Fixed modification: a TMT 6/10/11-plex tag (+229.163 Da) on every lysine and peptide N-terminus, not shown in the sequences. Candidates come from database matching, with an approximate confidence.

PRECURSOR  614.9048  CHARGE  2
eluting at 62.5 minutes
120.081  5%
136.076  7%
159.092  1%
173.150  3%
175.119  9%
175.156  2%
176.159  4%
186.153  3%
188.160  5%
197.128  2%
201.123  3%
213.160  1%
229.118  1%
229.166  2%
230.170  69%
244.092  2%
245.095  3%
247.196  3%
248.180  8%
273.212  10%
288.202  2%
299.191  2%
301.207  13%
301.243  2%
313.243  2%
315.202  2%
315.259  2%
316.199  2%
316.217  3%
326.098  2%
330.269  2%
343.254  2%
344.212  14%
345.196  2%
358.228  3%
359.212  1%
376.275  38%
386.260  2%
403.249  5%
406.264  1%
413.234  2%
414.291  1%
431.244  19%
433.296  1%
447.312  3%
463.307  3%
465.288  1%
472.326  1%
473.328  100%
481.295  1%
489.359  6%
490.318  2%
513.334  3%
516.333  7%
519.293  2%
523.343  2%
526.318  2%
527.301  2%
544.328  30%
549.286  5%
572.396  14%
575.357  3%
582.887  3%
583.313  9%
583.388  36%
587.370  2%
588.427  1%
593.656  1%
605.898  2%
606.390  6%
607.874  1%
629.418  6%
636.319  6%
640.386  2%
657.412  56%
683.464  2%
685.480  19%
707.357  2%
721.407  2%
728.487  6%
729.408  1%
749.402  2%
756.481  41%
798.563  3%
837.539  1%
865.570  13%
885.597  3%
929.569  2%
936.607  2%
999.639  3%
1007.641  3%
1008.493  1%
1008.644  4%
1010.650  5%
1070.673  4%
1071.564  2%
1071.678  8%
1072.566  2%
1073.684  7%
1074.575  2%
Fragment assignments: 376.28 [y1]; 473.33 [y2]; 572.40 [y3]; 685.48 [y4]; 798.56 [y5]; 885.60 [y6]; 344.21 [b1]; 431.24 [b2]; 544.33 [b3]; 657.41 [b4]; 756.48 [b5]; 413.23 [b2-H2O]; 526.32 [b3-H2O]; 527.30 [b3-NH3]; 640.39 [b4-NH3]; 316.22 [a1]; 403.25 [a2]; 516.33 [a3]; 629.42 [a4]; 728.49 [a5]; 605.90 [prec-H2O^2+]; 606.39 [prec-NH3^2+]; 197.13 [VP internal]; 201.12 [SL internal]; 213.16 [LV internal]; 230.17 [tag ion]
Interpretation: NSLLVPK (very high, 98%)
Formula: C51[13C]8H103N11[15N]2O14 | Calculated mass: 1227.7957 Da | Error: -0.5 ppm | Intensity explained: 62% | Bonds covered: 6 of 6

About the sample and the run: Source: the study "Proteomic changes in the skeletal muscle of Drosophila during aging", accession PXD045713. Sampled organism(s): Drosophila melanogaster. Sample details: run type: fraction series; strain: w1118; material: thorax (skeletal muscle), male; mixed conditions: age 1 week and 8 weeks; fraction: 7. The proteins had been digested by trypsin. The fragmentation method was HCD, and the measurements were made on Orbitrap Fusion.